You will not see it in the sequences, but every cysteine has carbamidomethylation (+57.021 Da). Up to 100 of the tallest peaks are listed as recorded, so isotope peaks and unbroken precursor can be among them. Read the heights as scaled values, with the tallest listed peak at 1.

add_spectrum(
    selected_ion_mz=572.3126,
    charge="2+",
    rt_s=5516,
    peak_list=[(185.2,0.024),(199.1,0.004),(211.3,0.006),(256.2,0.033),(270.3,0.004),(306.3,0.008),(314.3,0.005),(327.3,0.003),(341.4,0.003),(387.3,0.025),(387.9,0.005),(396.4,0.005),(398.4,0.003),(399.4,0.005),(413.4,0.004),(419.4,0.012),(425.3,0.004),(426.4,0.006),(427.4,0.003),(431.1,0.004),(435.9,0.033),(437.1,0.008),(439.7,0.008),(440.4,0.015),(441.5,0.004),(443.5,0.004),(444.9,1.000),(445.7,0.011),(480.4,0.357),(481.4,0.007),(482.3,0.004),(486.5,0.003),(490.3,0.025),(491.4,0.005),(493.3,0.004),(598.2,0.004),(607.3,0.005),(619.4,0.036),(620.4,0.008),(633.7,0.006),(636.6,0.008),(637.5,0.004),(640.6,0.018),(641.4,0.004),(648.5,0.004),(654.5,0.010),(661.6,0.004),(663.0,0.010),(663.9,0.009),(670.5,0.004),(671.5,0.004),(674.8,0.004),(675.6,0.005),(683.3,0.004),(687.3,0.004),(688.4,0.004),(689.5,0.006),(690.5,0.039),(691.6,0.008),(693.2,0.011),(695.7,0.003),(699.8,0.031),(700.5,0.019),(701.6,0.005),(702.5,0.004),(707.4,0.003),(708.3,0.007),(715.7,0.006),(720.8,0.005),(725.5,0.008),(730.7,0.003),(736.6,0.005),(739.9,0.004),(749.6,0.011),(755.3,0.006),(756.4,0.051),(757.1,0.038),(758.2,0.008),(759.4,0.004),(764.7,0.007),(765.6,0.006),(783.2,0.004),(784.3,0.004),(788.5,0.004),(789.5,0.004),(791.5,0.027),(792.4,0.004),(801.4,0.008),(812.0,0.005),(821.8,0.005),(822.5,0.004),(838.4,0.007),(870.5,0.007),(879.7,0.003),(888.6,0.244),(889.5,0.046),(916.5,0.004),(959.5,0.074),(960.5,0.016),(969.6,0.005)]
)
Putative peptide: ALAPTAEALMR
Confidence: secure, 99%
Runners-up: none found
Modified residues: none | Chemical formula: C49H86N14O15S | Monoisotopic mass: 1142.6118 Da | Error: -1.0 ppm | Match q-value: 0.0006 | Neutral mass: 1142.611 Da
Annotated peaks: b2 185.2, b3 256.2, y7-H2O++ 387.3, y8-H2O++ 435.9, y8++ 444.9, y9++ 480.4, y4 490.3, y4 iso1 491.4, y5 619.4, y5 iso1 620.4, y6 690.5, y6 iso1 691.6, y7 791.5, y7 iso1 792.4, y8 888.6, y8 iso1 889.5, y9 959.5, y9 iso1 960.5

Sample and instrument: The sample: organism: Bdellovibrio bacteriovorus; material: cells; extract: sucrose gradient top fraction (soluble cytosolic proteins); method: LTQ Orbitrap Velos, CID, 120 min stepped gradient. Digestion was done with trypsin. For these spectra the fragmentation method was CID. Expect fragment mass errors of up to 0.5 m/z.